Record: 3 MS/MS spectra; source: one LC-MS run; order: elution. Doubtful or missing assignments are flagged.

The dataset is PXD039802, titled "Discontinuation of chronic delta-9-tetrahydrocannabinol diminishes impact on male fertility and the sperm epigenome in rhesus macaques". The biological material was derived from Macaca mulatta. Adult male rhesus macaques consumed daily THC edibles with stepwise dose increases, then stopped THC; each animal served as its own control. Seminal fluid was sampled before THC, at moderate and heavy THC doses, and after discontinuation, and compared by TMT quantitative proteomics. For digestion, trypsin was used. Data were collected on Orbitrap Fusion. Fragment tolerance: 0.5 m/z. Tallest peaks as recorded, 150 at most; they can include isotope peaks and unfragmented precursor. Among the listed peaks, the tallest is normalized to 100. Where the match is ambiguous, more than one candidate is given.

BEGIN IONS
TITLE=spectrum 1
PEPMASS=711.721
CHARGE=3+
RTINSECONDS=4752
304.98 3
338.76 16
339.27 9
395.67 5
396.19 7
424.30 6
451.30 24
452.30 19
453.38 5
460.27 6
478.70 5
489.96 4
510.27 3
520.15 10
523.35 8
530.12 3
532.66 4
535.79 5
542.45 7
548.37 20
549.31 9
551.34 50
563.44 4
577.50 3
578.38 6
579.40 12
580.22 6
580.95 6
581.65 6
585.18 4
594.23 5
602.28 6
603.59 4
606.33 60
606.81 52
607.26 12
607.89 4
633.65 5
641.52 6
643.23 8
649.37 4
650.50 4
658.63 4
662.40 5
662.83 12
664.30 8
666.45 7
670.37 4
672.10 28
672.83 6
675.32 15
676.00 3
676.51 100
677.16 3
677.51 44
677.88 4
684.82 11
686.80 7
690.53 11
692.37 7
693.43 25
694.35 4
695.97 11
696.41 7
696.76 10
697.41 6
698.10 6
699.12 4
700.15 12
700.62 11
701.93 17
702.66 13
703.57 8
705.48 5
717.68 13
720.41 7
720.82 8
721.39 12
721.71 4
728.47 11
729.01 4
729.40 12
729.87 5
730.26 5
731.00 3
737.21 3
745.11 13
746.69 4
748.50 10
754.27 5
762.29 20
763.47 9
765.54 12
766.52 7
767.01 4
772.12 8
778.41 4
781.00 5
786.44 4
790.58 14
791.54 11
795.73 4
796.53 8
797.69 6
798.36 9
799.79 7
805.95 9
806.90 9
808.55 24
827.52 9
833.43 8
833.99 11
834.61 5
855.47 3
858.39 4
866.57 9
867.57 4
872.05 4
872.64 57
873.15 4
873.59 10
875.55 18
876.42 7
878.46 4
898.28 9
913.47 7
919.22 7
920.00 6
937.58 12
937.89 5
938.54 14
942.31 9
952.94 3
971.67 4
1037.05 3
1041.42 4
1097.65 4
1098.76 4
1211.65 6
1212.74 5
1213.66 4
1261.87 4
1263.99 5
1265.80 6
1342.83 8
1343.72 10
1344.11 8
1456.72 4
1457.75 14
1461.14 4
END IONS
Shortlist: {"(+304.21)-LALYTAC(+57.02)GGMN(+0.98)PQK(+304.21)": "about even, 50%", "(+304.21)-LALYTAC(+57.02)GGMNPQK(+304.21) selected as M+1": "about even, 40%"}
Deamidation and a 13C precursor both add about 1 Da.
Fragment annotation (best match): 676.51 y3; 606.33 b9^2+; 672.10 b10^2+; 451.30 y1; 338.76 y3^2+; 1457.75 b11; 662.83 b10-H2O^2+; 729.40 b11^2+; 937.58 b6; 579.40 y2; 765.54 b4; 684.82 y10^2+; 866.57 b5; 1342.83 b10; 1211.65 b9; 580.22 y2 13C; 1212.74 b9 13C; 867.57 b5 13C; 1097.65 b7

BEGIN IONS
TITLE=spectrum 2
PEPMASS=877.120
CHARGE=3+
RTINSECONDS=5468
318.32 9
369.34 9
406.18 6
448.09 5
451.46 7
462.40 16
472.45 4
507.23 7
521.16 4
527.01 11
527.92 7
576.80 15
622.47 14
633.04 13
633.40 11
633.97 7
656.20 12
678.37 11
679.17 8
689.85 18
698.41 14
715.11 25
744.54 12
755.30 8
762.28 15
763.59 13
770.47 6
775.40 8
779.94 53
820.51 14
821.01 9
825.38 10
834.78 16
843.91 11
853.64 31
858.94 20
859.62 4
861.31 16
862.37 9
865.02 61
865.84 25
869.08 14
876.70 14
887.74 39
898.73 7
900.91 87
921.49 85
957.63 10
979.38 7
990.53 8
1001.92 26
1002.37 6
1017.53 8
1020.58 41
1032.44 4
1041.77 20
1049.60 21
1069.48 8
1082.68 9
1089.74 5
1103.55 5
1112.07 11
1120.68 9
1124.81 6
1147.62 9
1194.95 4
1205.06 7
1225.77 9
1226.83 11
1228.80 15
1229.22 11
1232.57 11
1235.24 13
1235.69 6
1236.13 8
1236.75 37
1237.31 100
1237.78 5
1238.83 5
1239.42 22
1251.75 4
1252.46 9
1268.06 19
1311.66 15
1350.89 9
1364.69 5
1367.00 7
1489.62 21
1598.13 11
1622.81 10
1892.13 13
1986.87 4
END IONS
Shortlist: {"(+304.21)-K(+304.21)WEVLNFNQYYEAC(+57.02)R selected as M+1": "almost certain, 99%"}
Intensity explained: 21%
Fragment annotation: 779.94 y12-H2O^2+; 1236.75 a5; 853.64 y13^2+; 689.85 b6^2+; 462.40 b2^2+; 861.31 y6; 698.41 y5; 820.51 b8^2+; 633.04 b5^2+; 763.59 b7^2+; 527.01 b3^2+; 1112.07 b12^2+; 369.34 b1^2+; 1350.89 a6; 1147.62 b13^2+; 862.37 y6 13C; 406.18 y3; 1103.55 y8; 1364.69 y10

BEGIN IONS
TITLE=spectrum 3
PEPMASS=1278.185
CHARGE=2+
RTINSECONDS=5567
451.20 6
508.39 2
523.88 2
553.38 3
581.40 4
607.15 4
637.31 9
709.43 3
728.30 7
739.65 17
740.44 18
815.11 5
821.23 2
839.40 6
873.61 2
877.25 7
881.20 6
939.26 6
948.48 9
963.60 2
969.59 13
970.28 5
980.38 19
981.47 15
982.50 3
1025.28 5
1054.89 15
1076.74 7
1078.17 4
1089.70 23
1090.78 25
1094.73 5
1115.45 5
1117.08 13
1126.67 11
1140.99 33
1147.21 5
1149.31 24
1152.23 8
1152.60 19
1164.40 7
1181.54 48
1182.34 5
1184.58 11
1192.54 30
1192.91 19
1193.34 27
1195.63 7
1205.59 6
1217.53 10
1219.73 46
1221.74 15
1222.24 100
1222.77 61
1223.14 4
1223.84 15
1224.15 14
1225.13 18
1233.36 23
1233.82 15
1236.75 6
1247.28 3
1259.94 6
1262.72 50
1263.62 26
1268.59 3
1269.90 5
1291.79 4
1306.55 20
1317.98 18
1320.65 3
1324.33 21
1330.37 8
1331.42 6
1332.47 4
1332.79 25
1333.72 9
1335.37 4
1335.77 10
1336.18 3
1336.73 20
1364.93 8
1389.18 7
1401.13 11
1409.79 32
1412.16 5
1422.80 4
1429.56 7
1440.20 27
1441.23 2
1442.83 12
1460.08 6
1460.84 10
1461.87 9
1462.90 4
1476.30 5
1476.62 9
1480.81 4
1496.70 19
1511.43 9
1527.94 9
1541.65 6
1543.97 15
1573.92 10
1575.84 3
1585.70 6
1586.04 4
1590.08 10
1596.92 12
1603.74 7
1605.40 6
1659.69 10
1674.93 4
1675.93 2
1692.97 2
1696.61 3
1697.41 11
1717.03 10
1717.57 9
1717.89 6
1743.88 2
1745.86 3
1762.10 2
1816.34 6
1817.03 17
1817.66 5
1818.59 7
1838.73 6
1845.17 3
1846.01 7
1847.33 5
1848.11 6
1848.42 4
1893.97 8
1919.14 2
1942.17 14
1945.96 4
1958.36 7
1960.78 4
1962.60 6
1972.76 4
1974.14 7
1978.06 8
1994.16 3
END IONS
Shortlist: {"(+304.21)-IYQGNTLQISYMVC(+57.02)QK(+304.21) selected as M+1": "almost certain, 99%"}
Intensity explained: 18%
Fragment annotation: 1222.77 b8; 1219.73 y7; 1332.79 y8; 739.65 y3; 969.59 y5; 1442.83 y9-H2O; 1573.92 y10; 1335.77 b9; 1717.03 b12; 1460.84 y9; 1461.87 y9 13C; 1333.72 y8 13C; 1846.01 y13; 1974.14 y14; 1076.74 b7-H2O; 1094.73 b7; 1674.93 y11; 581.40 b2; 1586.04 b11; 1422.80 b10; 553.38 a2; 709.43 b3; 1675.93 y11 13C; 963.60 b6-H2O